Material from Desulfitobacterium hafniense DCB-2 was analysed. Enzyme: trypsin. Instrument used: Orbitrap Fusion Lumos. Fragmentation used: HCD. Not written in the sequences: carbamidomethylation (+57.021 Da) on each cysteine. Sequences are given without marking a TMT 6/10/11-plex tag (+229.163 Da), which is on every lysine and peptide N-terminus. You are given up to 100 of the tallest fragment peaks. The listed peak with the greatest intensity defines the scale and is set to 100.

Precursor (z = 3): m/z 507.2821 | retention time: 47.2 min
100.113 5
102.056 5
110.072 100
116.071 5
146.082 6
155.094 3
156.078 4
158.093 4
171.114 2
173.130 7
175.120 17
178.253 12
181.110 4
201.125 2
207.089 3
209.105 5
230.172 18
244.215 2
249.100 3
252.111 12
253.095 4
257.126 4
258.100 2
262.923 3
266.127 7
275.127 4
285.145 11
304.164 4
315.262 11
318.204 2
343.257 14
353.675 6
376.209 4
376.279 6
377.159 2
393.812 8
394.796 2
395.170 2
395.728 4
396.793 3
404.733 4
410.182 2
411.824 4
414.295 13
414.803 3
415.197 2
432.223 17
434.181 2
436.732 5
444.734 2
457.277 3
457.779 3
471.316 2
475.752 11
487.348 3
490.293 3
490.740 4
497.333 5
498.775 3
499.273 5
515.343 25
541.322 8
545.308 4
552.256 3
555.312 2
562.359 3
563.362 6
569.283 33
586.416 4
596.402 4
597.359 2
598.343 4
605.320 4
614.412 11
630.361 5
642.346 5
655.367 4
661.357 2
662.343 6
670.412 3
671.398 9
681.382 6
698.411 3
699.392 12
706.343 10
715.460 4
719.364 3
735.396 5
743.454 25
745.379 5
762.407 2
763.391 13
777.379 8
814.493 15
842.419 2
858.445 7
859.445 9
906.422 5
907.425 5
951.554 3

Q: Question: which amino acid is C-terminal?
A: R, that is, arginine.

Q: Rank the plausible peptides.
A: IATVEAHHQER
Confidence: 0.99

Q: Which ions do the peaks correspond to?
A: 102.06 -> immonium E; 110.07 -> immonium H; 158.09 -> y(1)-NH3; 173.13 -> TV-CO internal; 175.12 -> y(1); 181.11 -> AH-CO internal; 201.13 -> TV internal; 209.11 -> AH internal; 230.17 -> tag ion; 266.13 -> HQ internal; 275.13 -> HH internal; 285.15 -> y(4)^2+; 304.16 -> y(2); 315.26 -> a(1); 343.26 -> b(1); 353.68 -> y(5)^2+; 377.16 -> HQE-H2O internal; 395.17 -> HQE internal; 414.30 -> b(2); 415.20 -> y(3)-NH3; 432.22 -> y(3); 487.35 -> a(3); 497.33 -> b(3)-H2O; 515.34 -> b(3); 552.26 -> y(4)-NH3; 569.28 -> y(4); 586.42 -> a(4); 596.40 -> b(4)-H2O; 614.41 -> b(4); 706.34 -> y(5); 715.46 -> a(5); 743.45 -> b(5); 777.38 -> y(6); 814.49 -> b(6); 906.42 -> y(7); 907.43 -> y(7) 13C; 951.55 -> b(7)

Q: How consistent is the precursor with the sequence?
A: The m/z should be 507.2775 in theory, so the error is +9.1 ppm.

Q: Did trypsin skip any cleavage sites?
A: Zero.

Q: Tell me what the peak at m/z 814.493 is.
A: The m/z 814.493 peak is b(6), meaning the first 6 residues (IATVEA), charge 1+.